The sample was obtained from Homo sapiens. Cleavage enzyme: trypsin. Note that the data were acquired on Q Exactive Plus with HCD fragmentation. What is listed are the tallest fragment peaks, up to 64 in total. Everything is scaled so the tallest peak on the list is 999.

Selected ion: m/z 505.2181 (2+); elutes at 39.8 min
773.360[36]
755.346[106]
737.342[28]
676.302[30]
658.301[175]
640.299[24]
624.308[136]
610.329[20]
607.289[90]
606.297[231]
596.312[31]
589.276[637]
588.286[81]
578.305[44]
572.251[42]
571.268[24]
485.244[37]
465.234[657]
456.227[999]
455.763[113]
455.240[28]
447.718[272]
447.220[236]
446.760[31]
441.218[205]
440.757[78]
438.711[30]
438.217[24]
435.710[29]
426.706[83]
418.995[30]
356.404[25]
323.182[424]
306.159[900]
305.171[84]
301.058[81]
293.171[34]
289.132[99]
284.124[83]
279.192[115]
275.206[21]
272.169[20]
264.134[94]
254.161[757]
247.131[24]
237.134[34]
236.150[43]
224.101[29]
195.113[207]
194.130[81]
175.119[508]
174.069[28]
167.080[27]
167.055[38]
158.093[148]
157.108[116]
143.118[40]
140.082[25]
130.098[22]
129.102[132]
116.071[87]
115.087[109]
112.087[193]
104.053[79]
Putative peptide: RPS[Phospho]PGEMR
Certainty: 99%
Theoretical neutral mass: 1008.4212 Da; Error: +0.4 ppm; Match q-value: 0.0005; From protein: Phostensin (PPP1R18, Q6NYC8); Residues: 123-130; Observed mass: 1008.422 Da; Order taken from the database: R1-P2, P4-E6
Peak identities:
- 104.053: M immonium
- 112.087: R-NH3 immonium
- 157.108: y1-H2O+
- 158.093: y1-NH3+
- 175.119: y1+
- 236.150: b2-H2O+
- 237.134: b2-NH3+
- 254.161: b2+
- 284.124: internal PGE
- 289.132: y2-NH3+
- 306.159: y2+
- 323.182: b3-H3PO4+
- 456.227: precursor-H3PO4++
- 571.268: y5-H2O+
- 572.251: y5-NH3+
- 589.276: y5+
- 606.297: b6-H3PO4+
- 658.301: y6-H3PO4+
- 737.342: b7-H3PO4+
- 755.346: y7-H3PO4+